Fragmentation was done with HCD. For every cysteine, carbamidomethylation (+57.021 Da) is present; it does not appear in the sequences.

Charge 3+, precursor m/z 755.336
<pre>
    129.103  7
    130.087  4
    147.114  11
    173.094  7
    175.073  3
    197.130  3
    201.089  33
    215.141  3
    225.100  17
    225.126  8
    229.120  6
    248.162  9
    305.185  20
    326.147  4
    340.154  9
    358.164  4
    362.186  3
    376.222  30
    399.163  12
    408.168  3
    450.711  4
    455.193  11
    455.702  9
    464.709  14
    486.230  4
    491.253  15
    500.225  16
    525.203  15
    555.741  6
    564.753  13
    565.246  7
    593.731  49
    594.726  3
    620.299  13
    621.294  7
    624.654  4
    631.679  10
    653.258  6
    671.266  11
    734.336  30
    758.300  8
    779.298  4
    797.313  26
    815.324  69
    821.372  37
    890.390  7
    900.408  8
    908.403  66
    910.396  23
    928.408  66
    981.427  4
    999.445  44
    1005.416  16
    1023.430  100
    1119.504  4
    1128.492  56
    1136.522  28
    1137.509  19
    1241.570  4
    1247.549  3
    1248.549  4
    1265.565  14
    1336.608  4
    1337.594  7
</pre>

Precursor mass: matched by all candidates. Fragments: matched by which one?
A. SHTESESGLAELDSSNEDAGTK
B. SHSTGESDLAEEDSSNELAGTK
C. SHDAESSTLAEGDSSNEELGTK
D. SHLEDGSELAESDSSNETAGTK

A fits best. The matched b and y ions number 28 for A, 5 for B, 15 for C and 5 for D.

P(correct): 0.99
Peaks accounted for: 129.103 is y1-H2O+, 130.087 is y1-NH3+, 147.114 is y1+, 173.094 is internal AE-CO, 175.073 is internal SS, 201.089 is internal AE, 225.100 is b2+, 229.120 is internal LD, 248.162 is y2+, 305.185 is y3+, 326.147 is b3+, 340.154 is internal ELD-H2O, 358.164 is internal ELD, 376.222 is y4+, 399.163 is b8-H2O++, 408.168 is b8++, 455.193 is b4+, 455.702 is b9-H2O++, 464.709 is b9++, 491.253 is y5+, 500.225 is b10++, 555.741 is b11-H2O++, 564.753 is b11++, 620.299 is y6+, 621.294 is b12++, 653.258 is b6-H2O+, 671.266 is b6+, 734.336 is y7+, 758.300 is b7+, 797.313 is b8-H2O+, 815.324 is b8+, 821.372 is y8+, 890.390 is y9-H2O+, 908.403 is y9+, 910.396 is b9-H2O+, 928.408 is b9+, 981.427 is b10-H2O+, 999.445 is b10+, 1005.416 is y10-H2O+, 1023.430 is y10+, 1119.504 is y11-NH3+, 1128.492 is b11+, 1136.522 is y11+, 1241.570 is b12+, 1247.549 is y12-H2O+, 1248.549 is y12-NH3+, 1265.565 is y12+, 1336.608 is y13+